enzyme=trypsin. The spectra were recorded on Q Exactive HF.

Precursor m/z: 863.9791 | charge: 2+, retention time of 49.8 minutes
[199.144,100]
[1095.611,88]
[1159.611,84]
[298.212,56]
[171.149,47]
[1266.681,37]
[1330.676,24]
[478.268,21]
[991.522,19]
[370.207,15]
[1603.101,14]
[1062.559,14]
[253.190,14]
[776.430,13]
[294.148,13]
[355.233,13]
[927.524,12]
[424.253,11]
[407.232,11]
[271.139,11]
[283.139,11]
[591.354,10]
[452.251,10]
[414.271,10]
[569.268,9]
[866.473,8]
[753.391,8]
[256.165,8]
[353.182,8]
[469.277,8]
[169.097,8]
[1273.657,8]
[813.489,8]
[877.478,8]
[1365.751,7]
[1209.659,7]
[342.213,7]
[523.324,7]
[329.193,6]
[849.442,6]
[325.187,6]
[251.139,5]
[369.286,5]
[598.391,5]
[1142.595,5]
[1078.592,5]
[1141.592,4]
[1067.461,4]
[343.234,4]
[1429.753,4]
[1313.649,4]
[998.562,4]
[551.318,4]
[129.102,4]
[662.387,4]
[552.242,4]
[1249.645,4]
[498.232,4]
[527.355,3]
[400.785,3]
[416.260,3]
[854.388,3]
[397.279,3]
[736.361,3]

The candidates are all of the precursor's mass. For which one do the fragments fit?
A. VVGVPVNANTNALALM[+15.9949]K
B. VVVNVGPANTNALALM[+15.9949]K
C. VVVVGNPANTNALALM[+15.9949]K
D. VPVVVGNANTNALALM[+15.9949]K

C, VVVVGNPANTNALALM[+15.9949]K. b and y ions matched in the spectrum: 12 for A, 13 for B, 16 for C and 9 for D.

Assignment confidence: 99%
Explained peaks:
ion	m/z
y1-H2O	129.10
internal-PA	169.10
a2	171.15
b2	199.14
internal-VVG	256.17
internal-VGN	271.14
internal-NPA	283.14
y2	294.15
b3	298.21
y3-CH4SO	343.23
internal-VVVG	355.23
a4	369.29
internal-VVGN	370.21
b4	397.28
y3	407.23
y4-CH4SO	414.27
y4	478.27
internal-PANTN	498.23
y5-CH4SO	527.36
b6-NH3	551.32
internal-PANTNA	569.27
y5	591.35
y6-CH4SO	598.39
y6	662.39
y7	776.43
y8	877.48
y9-CH4SO	927.52
y9	991.52
y10-CH4SO	998.56
y10	1062.56
y11-CH4SO	1095.61
y11-H2O	1141.59
y11-NH3	1142.60
y11	1159.61
y12-CH4SO	1209.66
y13-CH4SO	1266.68
y12	1273.66
y13-NH3	1313.65
y13	1330.68
y14-CH4SO	1365.75
y14	1429.75